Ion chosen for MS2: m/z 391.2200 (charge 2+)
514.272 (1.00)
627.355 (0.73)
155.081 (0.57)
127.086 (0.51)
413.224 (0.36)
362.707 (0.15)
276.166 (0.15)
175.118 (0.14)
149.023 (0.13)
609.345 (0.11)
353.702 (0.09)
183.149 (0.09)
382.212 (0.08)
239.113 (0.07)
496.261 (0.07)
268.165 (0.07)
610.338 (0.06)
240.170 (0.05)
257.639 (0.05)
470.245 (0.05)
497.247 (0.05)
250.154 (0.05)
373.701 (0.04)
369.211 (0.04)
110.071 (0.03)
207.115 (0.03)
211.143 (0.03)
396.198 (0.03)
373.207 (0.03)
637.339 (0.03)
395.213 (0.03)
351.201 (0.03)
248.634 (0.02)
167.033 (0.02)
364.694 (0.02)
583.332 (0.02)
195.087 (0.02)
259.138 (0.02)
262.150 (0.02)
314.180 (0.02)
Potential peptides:
- GPLTHTR (confidence 99%)
Modified residues: none
Molecular formula: C33H56N12O10
Calculated monoisotopic mass: 780.4242 Da
Share of listed intensity explained: 91%
Protein: SH3 domain-containing kinase-binding protein 1 (SH3KBP1, Q96B97)
Residues: 427-433
Species: Homo sapiens
Order taken from the database: none
Labelled peaks: [(175.118, "y_1"), (276.166, "y_2"), (413.224, "y_3"), (514.272, "y_4"), (257.639, "y_4 2+"), (627.355, "y_5"), (314.180, "y_5 2+"), (362.707, "y_6 2+"), (155.081, "b_2"), (268.165, "b_3"), (369.211, "b_4"), (259.138, "y_2-NH3"), (395.213, "y_3-H2O"), (396.198, "y_3-NH3"), (496.261, "y_4-H2O"), (497.247, "y_4-NH3"), (248.634, "y_4-H2O 2+"), (609.345, "y_5-H2O"), (353.702, "y_6-H2O 2+"), (250.154, "b_3-H2O"), (351.201, "b_4-H2O"), (127.086, "a_2"), (240.170, "a_3"), (382.212, "precursor-H2O 2+"), (183.149, "int. PL-CO"), (211.143, "int. PL"), (239.113, "int. TH"), (110.071, "imm H")]

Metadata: The sample material stems from Homo sapiens. Note that fragmentation was by HCD.